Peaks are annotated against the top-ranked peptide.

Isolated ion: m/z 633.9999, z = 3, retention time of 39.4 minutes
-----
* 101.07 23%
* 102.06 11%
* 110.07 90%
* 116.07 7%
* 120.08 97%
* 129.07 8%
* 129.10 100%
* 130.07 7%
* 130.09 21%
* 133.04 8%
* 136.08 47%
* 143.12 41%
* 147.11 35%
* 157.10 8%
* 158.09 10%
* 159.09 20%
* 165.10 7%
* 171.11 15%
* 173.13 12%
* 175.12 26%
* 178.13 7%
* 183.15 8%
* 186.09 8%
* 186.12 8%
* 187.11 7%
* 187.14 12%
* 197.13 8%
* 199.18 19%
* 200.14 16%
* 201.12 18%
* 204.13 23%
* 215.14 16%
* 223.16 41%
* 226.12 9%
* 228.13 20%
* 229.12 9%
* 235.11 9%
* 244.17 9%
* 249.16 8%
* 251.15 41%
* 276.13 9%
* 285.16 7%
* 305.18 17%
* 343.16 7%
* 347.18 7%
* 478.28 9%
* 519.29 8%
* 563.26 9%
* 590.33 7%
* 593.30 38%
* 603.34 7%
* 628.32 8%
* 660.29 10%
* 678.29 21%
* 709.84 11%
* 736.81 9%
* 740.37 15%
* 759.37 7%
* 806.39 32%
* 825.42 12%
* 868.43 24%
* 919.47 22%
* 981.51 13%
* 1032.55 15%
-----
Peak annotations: 101.07 -> immonium Q | 102.06 -> immonium E | 110.07 -> immonium H | 120.08 -> immonium F | 129.10 -> y1-H2O | 130.09 -> y1-NH3 | 147.11 -> y1 | 186.12 -> y2-H2O | 187.11 -> y2-NH3 | 200.14 -> int LN-CO | 201.12 -> int LD-CO | 204.13 -> y2 | 223.16 -> a2 | 228.13 -> int LN | 229.12 -> int LD | 251.15 -> b2 | 276.13 -> int FQ | 305.18 -> y3 | 343.16 -> int NLD | 347.18 -> b3-H2O | 478.28 -> b4 | 563.26 -> y5 | 593.30 -> b5 | 603.34 -> b10-NH3++ | 628.32 -> parent-NH3+++ | 660.29 -> y6-H2O | 678.29 -> y6 | 740.37 -> b6 | 806.39 -> y7 | 825.42 -> y14++ | 868.43 -> b7 | 919.47 -> y8 | 981.51 -> b8 | 1032.55 -> y9
Putative IDs: {"HLNLDFQLIKDEETGK": "secure"}
PTMs: none; Formula: C84H134N22O28; Calculated mass: 1898.9738 Da; Mass error: +2.1 ppm; Cleavages seen: 12 of 15; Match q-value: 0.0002; Measured neutral mass: 1898.978 Da; Stretches of unproven order: H1-L2, N3-L4

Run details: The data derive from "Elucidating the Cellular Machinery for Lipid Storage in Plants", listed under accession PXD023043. The analysed material came from Nicotiana benthamiana. Experimental condition: material: leaf GFP affinity capture eluate; extract: GFP-Trap pull-down, in-gel trypsin digest. Cleaved with trypsin. MS used: Q Exactive.